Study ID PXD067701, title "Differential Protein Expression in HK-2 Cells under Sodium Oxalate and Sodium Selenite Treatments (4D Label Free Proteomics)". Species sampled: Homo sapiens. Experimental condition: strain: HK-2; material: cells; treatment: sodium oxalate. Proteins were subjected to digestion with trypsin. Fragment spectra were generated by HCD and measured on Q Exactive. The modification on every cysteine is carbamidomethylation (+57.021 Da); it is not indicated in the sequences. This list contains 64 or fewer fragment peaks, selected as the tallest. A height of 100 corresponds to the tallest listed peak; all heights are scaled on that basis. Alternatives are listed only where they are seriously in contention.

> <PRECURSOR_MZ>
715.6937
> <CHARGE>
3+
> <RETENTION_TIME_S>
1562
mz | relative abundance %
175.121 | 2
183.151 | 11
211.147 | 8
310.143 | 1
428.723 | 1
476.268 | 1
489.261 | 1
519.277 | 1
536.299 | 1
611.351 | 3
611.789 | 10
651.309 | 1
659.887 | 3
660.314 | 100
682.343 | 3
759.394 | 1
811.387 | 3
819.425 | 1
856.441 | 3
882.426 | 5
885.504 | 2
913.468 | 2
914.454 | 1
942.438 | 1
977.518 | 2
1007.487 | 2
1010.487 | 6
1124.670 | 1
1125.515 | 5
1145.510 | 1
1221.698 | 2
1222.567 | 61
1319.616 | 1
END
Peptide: RGPPGAPGEMGPQGPPGEPGFR
Certainty: strong
Other candidates: none
Elemental formula: C93H141N29O28S; Theoretical neutral mass: 2144.0222 Da; Bond coverage: 8 of 21; Protein match: Collagen alpha-2(IV) chain (COL4A2, P08572); Protein positions: 1410-1431; Measured neutral mass: 2144.059 Da; Order not fixed by the main ion series: R1-A6, P7-E9, M10-G11, P12-Q13, P16-E18, P19-F21
Annotated peaks:
175.121,y1
476.268,y4
759.394,y7
856.441,y8
428.723,y8^2
913.468,y9
536.299,b6
819.425,b9
1007.487,b11
519.277,b6-NH3